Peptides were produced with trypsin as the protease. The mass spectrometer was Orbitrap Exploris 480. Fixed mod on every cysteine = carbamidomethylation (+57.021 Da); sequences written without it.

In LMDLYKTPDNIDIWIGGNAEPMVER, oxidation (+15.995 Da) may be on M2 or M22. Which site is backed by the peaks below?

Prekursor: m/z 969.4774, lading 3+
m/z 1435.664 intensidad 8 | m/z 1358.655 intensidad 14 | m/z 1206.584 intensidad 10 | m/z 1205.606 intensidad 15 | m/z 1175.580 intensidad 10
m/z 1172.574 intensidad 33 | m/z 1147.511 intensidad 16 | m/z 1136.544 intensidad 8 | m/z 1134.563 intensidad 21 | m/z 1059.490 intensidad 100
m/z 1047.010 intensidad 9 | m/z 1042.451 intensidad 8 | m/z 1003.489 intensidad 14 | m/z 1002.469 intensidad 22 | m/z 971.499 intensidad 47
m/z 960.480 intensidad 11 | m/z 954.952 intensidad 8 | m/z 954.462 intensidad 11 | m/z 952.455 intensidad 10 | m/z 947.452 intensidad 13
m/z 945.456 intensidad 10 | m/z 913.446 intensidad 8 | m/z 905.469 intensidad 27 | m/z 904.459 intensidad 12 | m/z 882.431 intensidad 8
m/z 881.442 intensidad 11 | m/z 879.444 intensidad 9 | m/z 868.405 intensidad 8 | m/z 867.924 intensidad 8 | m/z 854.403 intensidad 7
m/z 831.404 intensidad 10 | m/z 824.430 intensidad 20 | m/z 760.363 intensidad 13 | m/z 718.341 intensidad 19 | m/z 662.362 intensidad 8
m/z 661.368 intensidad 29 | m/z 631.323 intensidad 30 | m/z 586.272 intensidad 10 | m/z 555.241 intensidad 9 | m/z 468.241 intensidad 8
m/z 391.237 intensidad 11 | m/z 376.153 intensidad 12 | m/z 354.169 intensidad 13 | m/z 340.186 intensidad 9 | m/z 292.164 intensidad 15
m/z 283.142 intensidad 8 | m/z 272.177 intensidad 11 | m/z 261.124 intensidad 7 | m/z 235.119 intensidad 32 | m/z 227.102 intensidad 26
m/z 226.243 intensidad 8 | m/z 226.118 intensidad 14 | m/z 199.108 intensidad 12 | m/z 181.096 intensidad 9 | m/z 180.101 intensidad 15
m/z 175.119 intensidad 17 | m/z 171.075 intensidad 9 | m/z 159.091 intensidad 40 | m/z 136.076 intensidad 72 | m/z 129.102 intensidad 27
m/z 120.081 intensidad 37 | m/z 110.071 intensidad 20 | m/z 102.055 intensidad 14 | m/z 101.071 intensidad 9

Looking at y5 at 631.323, y10 at 1059.490 and y11 at 1172.574, the match is with M2, not with M22. Localized to M2: LM[Oxidation]DLYKTPDNIDIWIGGNAEPMVER.

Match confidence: confident, 99%
Peak annotations: 102.055 (E immonium), 136.076 (Y immonium), 159.091 (W immonium), 175.119 (y1), 181.096 (TP-H2O internal), 199.108 (TP internal), 227.102 (EP internal), 261.124 (b2), 292.164 (YK internal), 376.153 (b3), 555.241 (PDNID internal), 631.323 (y5), 718.341 (b12²⁺), 760.363 (y6), 831.404 (y7), 867.924 (b14²⁺), 881.442 (b7), 945.456 (y8), 960.480 (b8-H2O), 1002.469 (y9), 1042.451 (y10-NH3), 1059.490 (y10), 1172.574 (y11), 1358.655 (y12), 1435.664 (b12)